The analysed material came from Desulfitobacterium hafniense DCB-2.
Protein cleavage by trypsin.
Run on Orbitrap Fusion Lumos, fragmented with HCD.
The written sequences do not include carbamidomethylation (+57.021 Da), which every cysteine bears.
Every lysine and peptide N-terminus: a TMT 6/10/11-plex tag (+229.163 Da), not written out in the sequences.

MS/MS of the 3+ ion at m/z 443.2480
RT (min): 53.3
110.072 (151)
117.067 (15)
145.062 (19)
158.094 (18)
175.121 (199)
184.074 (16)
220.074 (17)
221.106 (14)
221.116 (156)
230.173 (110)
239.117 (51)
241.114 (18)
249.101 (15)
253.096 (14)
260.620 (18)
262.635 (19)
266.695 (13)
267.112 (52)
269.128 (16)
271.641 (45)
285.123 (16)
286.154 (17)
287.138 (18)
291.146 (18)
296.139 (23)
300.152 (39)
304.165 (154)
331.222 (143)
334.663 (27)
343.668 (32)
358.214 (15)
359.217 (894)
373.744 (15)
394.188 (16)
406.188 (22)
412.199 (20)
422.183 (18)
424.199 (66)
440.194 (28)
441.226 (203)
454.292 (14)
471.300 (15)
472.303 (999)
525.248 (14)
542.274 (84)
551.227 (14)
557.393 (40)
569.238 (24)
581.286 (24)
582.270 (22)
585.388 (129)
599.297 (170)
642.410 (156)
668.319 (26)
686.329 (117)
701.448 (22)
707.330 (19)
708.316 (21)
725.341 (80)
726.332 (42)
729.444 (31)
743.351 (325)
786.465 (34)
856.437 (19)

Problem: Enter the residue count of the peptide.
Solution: It has 10 residues.

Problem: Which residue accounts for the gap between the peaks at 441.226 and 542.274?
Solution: The spacing of 101.048 matches threonine (T), whose residue mass is 101.048.

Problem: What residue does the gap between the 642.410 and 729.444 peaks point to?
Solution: Here the gap is 87.034, a match for serine (S) with its residue mass of 87.032.

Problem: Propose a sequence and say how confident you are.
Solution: ELIGSGTHER
ID confidence: firm, 99%
Could also be: none

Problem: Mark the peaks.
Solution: 175.121 -> y1, 304.165 -> y2, 441.226 -> y3, 221.116 -> y3(2+), 542.274 -> y4, 271.641 -> y4(2+), 599.297 -> y5, 300.152 -> y5(2+), 686.329 -> y6, 343.668 -> y6(2+), 743.351 -> y7, 856.437 -> y8, 359.217 -> b1, 472.303 -> b2, 585.388 -> b3, 642.410 -> b4, 729.444 -> b5, 786.465 -> b6, 158.094 -> y1-NH3, 286.154 -> y2-H2O, 287.138 -> y2-NH3, 424.199 -> y3-NH3, 525.248 -> y4-NH3, 262.635 -> y4-H2O(2+), 581.286 -> y5-H2O, 582.270 -> y5-NH3, 291.146 -> y5-H2O(2+), 668.319 -> y6-H2O, 334.663 -> y6-H2O(2+), 725.341 -> y7-H2O, 726.332 -> y7-NH3, 454.292 -> b2-H2O, 331.222 -> a1, 557.393 -> a3, 701.448 -> a5, 117.067 -> int(GS-CO), 145.062 -> int(GS), 221.106 -> int(TH-H2O), 239.117 -> int(TH), 249.101 -> int(HE-H2O), 267.112 -> int(HE), 296.139 -> int(GTH), 110.072 -> immonium H, 230.173 -> cleaved tag